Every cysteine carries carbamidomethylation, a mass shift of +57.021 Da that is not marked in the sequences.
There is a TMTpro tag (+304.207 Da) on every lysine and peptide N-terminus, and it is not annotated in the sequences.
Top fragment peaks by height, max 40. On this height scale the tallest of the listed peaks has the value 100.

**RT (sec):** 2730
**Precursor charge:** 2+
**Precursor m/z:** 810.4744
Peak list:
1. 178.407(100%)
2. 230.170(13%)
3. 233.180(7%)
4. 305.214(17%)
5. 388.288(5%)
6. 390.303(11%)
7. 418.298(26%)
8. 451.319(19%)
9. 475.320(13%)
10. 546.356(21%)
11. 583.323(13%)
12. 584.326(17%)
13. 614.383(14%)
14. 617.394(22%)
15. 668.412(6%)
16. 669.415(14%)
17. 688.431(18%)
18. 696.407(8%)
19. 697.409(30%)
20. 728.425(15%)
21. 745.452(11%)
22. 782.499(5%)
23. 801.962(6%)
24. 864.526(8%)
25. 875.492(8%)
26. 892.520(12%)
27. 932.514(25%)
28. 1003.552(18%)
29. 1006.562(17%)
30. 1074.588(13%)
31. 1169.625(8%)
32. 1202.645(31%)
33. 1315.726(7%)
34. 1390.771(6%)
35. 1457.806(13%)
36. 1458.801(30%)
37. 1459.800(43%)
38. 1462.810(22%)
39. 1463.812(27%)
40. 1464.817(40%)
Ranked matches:
1. LGAAAGFNYK [0.99]
PTMs: only the fixed ones
Chemical formula: C63[13C]14H120N14[15N]4O19
Matched intensity: 45%
Bond coverage: 9 of 9
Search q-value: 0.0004
Observed mass: 1618.934 Da
Residues the ladder does not order: none
Explained peaks: 305.214 is cleaved tag, 390.303 is a1, 418.298 is b1, 451.319 is y1, 475.320 is b2, 546.356 is b3, 614.383 is y2, 617.394 is b4, 688.431 is b5, 728.425 is y3, 745.452 is b6, 801.962 is precursor-NH3²⁺, 864.526 is a7, 875.492 is y4, 892.520 is b7, 932.514 is y5, 1003.552 is y6, 1006.562 is b8, 1074.588 is y7, 1169.625 is b9, 1202.645 is y9

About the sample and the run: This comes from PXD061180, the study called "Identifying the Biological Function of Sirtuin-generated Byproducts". Organism: Homo sapiens. The sample: strain: HCT116; material: cell lysate; extract: soluble fraction after 48-58 °C heat gradient; multiplexed treatments: water control, O-acetyl-ADP-ribose, ADP-ribose, nicotinamide, NAD, AMP (1 mM each). The enzyme used for digestion was trypsin. MS/MS on Orbitrap Fusion Lumos, fragmentation by HCD.